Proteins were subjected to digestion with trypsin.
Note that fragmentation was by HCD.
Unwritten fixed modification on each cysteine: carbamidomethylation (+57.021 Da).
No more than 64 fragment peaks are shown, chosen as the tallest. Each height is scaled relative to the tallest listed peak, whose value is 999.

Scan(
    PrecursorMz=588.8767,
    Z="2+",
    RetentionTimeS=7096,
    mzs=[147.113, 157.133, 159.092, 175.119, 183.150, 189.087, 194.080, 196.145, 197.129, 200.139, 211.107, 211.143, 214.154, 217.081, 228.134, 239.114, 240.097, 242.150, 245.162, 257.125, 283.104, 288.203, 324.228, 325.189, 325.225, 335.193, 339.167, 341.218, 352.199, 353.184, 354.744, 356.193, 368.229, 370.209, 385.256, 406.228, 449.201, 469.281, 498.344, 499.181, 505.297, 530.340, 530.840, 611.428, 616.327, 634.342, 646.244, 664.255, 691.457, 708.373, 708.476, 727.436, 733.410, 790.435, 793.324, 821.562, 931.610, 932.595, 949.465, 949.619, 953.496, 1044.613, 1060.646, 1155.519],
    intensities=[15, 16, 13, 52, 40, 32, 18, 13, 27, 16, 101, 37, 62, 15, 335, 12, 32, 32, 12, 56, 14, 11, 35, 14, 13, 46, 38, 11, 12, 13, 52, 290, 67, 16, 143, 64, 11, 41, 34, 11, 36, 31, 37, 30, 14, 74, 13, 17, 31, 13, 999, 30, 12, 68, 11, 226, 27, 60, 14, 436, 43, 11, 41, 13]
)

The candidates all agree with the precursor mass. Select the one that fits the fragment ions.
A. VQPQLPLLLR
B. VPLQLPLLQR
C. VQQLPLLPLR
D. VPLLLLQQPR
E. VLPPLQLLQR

Option C.

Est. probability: 0.99
Peak annotations:
175.119 y1
183.150 internal-LP-CO
200.139 a2
211.107 b2-NH3
211.143 internal-LP
214.154 internal-QL-CO
228.134 b2
242.150 internal-QL
257.125 internal-QQ
288.203 y2
324.228 internal-LPL
339.167 b3-NH3
354.744 y6++
356.193 b3
368.229 y3-NH3
370.209 internal-QQL
385.256 y3
469.281 b4
498.344 y4
611.428 y5
691.457 y6-NH3
708.476 y6
821.562 y7
932.595 y8-NH3
949.619 y8
1060.646 y9-NH3
Looks chimeric with: SEEGNFFYGVEVASTK, charge 3, m/z 588.61; its peaks: y1 147.113, b2 217.081, y3 335.193, y4 406.228, y5 505.297, y6 634.342, b6 664.255, y7 733.410, y8 790.435, y9 953.496